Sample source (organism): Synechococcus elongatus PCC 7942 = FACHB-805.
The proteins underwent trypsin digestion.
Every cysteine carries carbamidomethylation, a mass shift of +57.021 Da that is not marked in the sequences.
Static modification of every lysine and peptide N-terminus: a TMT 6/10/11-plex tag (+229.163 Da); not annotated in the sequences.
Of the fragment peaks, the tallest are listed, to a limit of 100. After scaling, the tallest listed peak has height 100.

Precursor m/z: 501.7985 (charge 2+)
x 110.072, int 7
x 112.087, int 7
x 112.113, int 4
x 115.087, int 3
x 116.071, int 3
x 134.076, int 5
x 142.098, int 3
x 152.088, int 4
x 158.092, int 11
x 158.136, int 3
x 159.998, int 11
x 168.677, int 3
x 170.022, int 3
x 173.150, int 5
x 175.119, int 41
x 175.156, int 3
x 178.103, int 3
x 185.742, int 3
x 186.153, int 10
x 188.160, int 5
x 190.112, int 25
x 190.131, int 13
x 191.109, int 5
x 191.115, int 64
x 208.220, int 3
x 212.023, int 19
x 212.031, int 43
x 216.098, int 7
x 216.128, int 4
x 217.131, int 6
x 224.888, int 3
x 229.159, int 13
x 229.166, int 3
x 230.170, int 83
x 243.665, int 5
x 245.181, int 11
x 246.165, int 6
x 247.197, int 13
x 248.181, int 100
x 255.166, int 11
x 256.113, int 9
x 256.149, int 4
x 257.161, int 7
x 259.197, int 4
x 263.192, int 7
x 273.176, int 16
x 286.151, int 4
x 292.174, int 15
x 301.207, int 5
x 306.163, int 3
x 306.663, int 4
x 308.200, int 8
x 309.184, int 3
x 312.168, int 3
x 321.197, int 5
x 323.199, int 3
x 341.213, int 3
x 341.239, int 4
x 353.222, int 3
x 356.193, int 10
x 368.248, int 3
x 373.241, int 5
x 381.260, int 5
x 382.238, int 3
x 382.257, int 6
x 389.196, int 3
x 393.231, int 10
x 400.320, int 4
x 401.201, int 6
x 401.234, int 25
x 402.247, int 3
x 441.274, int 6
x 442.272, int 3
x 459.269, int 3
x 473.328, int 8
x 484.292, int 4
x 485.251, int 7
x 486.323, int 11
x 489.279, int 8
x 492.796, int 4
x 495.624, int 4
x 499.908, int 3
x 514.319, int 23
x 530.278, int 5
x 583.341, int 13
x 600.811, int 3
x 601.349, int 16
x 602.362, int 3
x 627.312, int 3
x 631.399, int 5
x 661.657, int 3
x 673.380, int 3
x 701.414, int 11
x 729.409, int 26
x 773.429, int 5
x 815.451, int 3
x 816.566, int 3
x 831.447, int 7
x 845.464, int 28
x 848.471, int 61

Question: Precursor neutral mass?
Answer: 1001.582 Da; that is (m/z − 1.00728) times 2.

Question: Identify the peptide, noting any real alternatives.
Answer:
1. GNISQVR (confident, 99%)

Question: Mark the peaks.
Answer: 112.087 (R-17 immonium), 158.092 (y1-17), 175.119 (y1), 230.170 (intact tag), 257.161 (y2-17), 259.197 (a1), 373.241 (a2), 401.234 (b2), 402.247 (y3), 486.323 (a3), 489.279 (y4), 492.796 (p-18(2+)), 514.319 (b3), 583.341 (b4-18), 601.349 (b4), 602.362 (y5), 701.414 (a5), 729.409 (b5)

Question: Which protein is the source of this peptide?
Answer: DNA-directed RNA polymerase subunit beta' (rpoC2, Q31N15), residues 139 to 145; the same sequence is also encoded elsewhere (other genes: 1).